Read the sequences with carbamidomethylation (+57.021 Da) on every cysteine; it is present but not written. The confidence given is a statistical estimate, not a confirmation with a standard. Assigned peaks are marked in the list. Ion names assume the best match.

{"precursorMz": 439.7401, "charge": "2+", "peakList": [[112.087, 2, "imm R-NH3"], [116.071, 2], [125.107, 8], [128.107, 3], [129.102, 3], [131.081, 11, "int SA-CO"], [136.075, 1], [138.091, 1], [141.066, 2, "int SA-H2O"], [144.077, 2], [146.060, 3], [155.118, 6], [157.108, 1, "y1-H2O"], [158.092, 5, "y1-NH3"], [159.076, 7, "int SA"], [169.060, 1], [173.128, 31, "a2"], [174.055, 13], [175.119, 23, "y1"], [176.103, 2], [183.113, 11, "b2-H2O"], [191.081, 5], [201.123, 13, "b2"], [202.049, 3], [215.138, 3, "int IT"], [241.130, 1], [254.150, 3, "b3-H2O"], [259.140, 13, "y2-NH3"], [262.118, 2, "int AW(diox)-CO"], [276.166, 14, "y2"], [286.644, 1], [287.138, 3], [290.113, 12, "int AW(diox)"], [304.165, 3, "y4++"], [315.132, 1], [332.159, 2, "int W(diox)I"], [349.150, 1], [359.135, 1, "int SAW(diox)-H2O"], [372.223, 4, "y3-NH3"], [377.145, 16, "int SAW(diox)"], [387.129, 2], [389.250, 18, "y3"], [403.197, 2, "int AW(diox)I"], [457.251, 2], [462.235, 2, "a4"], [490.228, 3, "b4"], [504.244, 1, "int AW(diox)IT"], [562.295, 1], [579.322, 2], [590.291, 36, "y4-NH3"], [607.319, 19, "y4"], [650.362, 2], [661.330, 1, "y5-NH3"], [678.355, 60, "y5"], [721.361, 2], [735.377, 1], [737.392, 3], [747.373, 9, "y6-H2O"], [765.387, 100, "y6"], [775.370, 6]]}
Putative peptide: LSAW(diox)ITR (fairly confident)
PTMs: dioxidation on W4; Chemical formula: C39H63N11O12; Calculated monoisotopic mass: 877.4658 Da; Backbone bonds with an ion: 6 of 6; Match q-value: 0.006; Neutral mass: 877.466 Da

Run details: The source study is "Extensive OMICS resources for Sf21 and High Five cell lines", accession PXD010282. The study covers Spodoptera frugiperda and Trichoplusia ni. Sample conditions: strain: Sf21; material: cells; extract: tryptic peptides, high pH reversed-phase prefractionated; method: MaxQuant Andromeda peak list, HCD FTMS. Peptides were produced with trypsin as the protease. Note that fragments of known charge are reported as if singly charged.